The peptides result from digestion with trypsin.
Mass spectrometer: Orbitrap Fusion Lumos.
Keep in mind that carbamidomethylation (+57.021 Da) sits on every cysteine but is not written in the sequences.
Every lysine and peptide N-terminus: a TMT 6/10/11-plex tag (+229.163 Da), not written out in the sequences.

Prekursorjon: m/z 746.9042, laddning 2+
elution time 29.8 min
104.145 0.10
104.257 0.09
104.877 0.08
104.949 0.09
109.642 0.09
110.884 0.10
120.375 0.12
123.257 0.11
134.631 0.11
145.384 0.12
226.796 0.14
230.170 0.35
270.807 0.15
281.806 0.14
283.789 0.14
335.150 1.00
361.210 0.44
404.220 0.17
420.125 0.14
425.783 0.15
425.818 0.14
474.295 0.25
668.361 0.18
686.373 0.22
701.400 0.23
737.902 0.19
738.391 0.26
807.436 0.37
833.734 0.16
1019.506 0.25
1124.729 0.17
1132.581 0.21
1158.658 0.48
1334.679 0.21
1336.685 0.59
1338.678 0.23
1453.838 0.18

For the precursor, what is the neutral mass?
It comes to 1491.794 Da, via (m/z − 1.00728) × 2.

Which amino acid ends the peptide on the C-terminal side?
That is arginine (R).

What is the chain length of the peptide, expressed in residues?
8 amino acid residues.

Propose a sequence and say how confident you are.
MLPDKDCR
Conf.: 98%

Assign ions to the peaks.
335.15,y2
1158.66,b6
361.21,b1
807.44,y4
230.17,cleaved tag
738.39,prec-NH3²⁺
474.30,b2
1019.51,y6
686.37,b4
737.90,prec-H2O²⁺
668.36,b4-H2O
404.22,y4²⁺